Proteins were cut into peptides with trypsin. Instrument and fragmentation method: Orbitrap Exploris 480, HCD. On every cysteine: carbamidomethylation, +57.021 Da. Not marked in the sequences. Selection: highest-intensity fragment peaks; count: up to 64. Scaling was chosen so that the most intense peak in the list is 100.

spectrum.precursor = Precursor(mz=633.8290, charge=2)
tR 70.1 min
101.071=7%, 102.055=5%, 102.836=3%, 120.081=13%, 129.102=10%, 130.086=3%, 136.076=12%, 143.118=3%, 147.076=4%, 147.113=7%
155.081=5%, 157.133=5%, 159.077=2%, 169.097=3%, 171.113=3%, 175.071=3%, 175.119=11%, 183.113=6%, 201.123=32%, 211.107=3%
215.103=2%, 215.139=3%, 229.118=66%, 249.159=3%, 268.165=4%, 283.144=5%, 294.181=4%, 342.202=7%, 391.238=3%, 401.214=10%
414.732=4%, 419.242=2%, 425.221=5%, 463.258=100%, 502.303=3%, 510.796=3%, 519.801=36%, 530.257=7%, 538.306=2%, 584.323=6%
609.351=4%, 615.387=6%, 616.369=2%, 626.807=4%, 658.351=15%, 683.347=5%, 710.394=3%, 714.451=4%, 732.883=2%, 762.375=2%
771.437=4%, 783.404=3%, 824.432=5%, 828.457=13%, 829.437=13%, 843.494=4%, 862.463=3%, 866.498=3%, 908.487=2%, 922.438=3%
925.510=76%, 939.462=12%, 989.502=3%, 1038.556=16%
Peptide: EVVDNTAIMFK (90%)
Mods: none
Theoretical neutral mass: 1265.6326 Da
Mass error: +8.6 ppm
Explained intensity: 28%
Backbone bonds with an ion: 8 of 10
Observed mass: 1265.643 Da
Order not fixed by the main ion series: E1-V2, T6-A7
Fragment ions: 147.113: y1 | 294.181: y2 | 425.221: y3 | 538.306: y4 | 710.394: y6 | 824.432: y7 | 939.462: y8 | 229.118: b2 | 129.102: y1-H2O | 130.086: y1-NH3 | 922.438: y8-NH3 | 211.107: b2-H2O | 102.055: a1 | 201.123: a2 | 120.081: Imm-F